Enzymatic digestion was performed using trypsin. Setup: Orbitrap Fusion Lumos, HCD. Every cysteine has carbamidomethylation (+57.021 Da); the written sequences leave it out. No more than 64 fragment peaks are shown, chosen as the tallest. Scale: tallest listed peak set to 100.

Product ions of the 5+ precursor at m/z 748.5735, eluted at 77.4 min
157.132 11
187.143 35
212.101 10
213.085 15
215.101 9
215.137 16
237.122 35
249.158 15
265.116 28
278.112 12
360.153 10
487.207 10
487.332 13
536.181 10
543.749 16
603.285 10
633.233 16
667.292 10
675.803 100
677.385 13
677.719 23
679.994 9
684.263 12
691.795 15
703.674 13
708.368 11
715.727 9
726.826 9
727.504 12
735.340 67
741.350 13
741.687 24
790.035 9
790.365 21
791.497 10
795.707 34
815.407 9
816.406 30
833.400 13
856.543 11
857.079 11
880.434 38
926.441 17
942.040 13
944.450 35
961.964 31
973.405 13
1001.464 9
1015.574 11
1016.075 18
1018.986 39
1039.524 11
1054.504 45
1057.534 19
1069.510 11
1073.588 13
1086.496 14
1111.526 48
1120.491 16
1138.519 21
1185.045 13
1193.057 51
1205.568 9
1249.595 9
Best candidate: TLATELADELLAIYNANYQSEYRVEHEDIAKR [90%]
Mods: none
Molecular formula: C164H256N44O56
Explained intensity: 45%
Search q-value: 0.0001
Residues the ladder does not order: T1-L2, A3-D8, S20-E21, Y22-D28, I29-R32
Peak labels: 487.332 (y4); 708.368 (y11++); 816.406 (y13++); 880.434 (y14++); 961.964 (y15++); 1018.986 (y16++); 1054.504 (y17++); 1111.526 (y18++); 741.350 (y18+++); 1193.057 (y19++); 795.707 (y19+++); 1249.595 (y20++); 833.400 (y20+++); 857.079 (y21+++); 215.137 (b2); 815.407 (b8); 944.450 (b9); 1057.534 (b10); 926.441 (b9-H2O); 1039.524 (b10-H2O); 187.143 (a2); 278.112 (internal YN); 741.687 (y18+++ M+1)